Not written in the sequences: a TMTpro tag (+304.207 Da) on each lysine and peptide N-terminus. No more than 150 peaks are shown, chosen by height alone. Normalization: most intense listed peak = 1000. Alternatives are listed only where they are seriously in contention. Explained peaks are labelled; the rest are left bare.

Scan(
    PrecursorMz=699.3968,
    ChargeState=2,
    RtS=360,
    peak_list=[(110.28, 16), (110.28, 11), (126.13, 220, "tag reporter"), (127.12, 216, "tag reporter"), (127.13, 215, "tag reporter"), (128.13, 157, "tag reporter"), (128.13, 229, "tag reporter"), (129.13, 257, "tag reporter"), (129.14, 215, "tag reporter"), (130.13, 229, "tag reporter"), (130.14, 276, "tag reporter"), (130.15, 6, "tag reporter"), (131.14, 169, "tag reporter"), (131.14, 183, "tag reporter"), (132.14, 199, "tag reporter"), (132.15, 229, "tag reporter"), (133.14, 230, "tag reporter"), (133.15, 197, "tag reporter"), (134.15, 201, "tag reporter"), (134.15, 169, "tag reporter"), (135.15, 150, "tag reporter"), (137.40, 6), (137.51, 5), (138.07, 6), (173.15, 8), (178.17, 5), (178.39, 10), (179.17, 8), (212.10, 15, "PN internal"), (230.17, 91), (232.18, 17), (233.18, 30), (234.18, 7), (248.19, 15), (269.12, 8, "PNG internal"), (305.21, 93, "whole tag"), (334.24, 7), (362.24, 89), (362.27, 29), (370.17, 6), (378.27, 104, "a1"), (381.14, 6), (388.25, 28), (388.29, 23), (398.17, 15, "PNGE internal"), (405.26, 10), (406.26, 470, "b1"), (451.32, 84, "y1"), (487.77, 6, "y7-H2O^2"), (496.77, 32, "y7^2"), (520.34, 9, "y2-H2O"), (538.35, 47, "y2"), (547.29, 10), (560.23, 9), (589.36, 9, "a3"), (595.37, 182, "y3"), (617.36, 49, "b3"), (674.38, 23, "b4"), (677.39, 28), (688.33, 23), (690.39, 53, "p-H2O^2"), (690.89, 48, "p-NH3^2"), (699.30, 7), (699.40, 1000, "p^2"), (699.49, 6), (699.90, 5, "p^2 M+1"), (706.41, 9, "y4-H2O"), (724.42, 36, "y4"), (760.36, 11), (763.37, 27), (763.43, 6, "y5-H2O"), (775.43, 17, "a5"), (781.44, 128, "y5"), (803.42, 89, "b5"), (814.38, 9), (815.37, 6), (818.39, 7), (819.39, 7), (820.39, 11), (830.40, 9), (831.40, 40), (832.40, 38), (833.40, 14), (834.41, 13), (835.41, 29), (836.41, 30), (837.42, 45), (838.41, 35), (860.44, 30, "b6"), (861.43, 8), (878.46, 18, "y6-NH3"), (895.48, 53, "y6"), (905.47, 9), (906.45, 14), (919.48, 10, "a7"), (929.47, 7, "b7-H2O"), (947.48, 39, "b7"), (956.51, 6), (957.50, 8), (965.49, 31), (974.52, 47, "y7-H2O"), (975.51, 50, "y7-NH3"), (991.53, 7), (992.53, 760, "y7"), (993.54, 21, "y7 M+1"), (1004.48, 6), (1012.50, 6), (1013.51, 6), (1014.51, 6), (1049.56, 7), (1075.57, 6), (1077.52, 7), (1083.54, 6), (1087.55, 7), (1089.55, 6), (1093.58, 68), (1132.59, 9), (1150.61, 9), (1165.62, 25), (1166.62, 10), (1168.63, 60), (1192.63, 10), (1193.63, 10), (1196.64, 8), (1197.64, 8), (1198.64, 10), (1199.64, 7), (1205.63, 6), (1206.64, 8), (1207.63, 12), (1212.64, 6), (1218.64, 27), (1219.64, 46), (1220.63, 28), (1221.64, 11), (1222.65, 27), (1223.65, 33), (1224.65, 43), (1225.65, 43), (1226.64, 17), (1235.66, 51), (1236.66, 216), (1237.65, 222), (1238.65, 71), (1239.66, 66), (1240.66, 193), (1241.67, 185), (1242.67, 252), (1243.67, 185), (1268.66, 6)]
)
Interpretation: TPNGEGSK 0.99
Intensity explained: 71% | Bond coverage: 7 of 7 | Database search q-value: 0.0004

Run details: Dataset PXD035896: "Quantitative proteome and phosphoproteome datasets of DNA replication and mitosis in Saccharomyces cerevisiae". Sampled organism(s): Saccharomyces cerevisiae. Peptides were generated by digestion with trypsin. Peptides were fragmented with HCD.